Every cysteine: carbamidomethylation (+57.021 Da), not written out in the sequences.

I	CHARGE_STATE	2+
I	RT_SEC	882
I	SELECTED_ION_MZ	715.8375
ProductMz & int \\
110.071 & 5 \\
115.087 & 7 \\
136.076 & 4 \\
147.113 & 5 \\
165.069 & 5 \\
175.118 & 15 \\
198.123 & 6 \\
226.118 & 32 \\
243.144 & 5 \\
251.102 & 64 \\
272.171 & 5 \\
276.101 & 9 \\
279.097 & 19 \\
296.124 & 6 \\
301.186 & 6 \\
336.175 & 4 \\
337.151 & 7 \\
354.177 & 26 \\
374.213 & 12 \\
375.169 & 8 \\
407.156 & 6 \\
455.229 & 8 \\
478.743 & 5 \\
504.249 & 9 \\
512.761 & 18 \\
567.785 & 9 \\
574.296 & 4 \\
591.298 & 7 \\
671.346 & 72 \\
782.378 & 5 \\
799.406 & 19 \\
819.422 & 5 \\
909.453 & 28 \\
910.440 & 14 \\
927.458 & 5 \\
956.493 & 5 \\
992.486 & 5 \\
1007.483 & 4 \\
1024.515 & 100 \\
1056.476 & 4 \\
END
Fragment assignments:
136.08,Imm-Y
175.12,y1
198.12,QP-CO internal
226.12,QP internal
251.10,a2
279.10,b2
336.18,y6++
354.18,QPQ internal
374.21,y3
407.16,b3
455.23,y8-H2O++
504.25,y9-NH3++
512.76,y9++
567.79,y10-H2O++
574.30,y5
671.35,y6
782.38,y7-NH3
799.41,y7
909.45,y8-H2O
910.44,y8-NH3
927.46,y8
1007.48,y9-NH3
1024.52,y9
Shortlist:
- DYQPQQPAEAQR - confident, 99%
Matched intensity: 83%
Backbone bonds with an ion: 8 of 11
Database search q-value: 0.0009
Neutral mass: 1429.660 Da
Residues whose order the peaks leave open: D1-Y2, A8-E9, A10-Q11

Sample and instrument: Digested with trypsin. Mass spectrometer Q Exactive, fragmentation HCD.